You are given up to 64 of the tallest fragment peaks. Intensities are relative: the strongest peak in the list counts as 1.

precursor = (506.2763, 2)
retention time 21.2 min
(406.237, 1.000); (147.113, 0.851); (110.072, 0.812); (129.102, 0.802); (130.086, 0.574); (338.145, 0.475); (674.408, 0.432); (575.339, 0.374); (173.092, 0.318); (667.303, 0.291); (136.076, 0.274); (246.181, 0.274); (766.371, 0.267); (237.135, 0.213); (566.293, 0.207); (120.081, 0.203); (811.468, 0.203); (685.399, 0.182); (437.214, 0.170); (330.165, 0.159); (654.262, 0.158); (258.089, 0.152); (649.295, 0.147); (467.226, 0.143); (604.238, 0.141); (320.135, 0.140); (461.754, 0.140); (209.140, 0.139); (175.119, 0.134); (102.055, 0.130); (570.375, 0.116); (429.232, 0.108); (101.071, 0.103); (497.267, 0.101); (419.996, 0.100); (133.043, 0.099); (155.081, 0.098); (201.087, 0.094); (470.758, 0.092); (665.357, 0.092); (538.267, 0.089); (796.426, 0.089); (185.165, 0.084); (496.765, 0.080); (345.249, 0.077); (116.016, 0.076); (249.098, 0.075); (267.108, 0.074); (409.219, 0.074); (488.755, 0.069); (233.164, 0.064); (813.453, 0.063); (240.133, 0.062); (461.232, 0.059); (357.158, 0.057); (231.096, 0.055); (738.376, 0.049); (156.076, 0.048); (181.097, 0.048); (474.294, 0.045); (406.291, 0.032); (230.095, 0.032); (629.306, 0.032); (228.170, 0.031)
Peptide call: AEHVTEVVK (99%)
Mods: none; Molecular formula: C44H74N12O15; Monoisotopic mass: 1010.5397 Da; Bond coverage: 8 of 8; From protein: Tumor protein 63 (TP63, Q9H3D4); Protein positions: 234-242; Taxon: Homo sapiens; Residues the ladder does not order: none
Peaks accounted for: y1+ = 147.113; y2+ = 246.181; y3+ = 345.249; y4+ = 474.294; y5+ = 575.339; y6+ = 674.408; y7+ = 811.468; y7++ = 406.237; y8++ = 470.758; b2+ = 201.087; b3+ = 338.145; b4+ = 437.214; b5+ = 538.267; b6+ = 667.303; b7+ = 766.371; y1-H2O+ = 129.102; y1-NH3+ = 130.086; y2-H2O+ = 228.170; y8-H2O++ = 461.754; b3-H2O+ = 320.135; b6-H2O+ = 649.295; a2+ = 173.092; a4+ = 409.219; a7+ = 738.376; parent-H2O++ = 497.267; internal-HV-CO = 209.140; internal-TE = 231.096; internal-HV = 237.135; internal-EH-H2O = 249.098; internal-EH = 267.108; internal-VTE = 330.165; internal-VTEV = 429.232; internal-EHVT = 467.226; imm. E = 102.055; imm. H = 110.072

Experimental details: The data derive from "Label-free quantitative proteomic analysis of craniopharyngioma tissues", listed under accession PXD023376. The sample was obtained from Homo sapiens. Frozen tumor tissue digested with trypsin; label-free nanoLC-MS/MS on Ultimate 3000 RSLC with EASY-Spray C18 50 cm column coupled to Q Exactive Plus, data-dependent top-15 HCD acquisition. Sample details: material: tumor tissue; clinical group: adamantinomatous craniopharyngioma. Cleavage enzyme: trypsin. Peptides were fragmented with HCD and the spectra were recorded on Q Exactive Plus.